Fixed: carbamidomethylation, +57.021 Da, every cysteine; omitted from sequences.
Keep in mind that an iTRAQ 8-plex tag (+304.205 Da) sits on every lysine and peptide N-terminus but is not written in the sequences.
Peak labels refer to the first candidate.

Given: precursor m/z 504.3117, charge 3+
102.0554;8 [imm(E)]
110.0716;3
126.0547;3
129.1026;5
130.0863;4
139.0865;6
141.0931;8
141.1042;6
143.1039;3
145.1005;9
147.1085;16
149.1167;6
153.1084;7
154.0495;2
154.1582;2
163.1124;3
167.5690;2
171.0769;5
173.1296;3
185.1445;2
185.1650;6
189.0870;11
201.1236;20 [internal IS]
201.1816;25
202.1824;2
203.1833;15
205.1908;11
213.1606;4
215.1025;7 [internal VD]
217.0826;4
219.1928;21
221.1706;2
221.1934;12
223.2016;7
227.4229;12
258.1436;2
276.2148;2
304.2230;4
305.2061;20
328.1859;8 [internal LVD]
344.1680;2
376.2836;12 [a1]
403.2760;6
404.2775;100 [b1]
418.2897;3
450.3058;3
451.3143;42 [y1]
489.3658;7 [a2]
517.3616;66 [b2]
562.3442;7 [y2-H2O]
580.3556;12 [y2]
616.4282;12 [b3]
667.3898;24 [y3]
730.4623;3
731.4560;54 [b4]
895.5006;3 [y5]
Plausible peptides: {"VLVDISEK": 0.99}
Formula: C54[13C]14H119N15[15N]2O20
Error: -6.3 ppm
Share of listed intensity explained: 58%
Cleavages seen: 7 of 7
Order taken from the database: none

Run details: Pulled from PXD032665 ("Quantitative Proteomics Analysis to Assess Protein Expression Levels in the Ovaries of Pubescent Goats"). Organism of origin: Capra hircus. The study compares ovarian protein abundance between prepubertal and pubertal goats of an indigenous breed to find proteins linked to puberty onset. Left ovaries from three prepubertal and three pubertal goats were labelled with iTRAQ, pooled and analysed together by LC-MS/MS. Conditions of this sample: strain: Anhui white goat; material: ovary; itraq mix: prepubertal and pubertal ovaries. The digestion used trypsin. Instrument used: Q Exactive HF.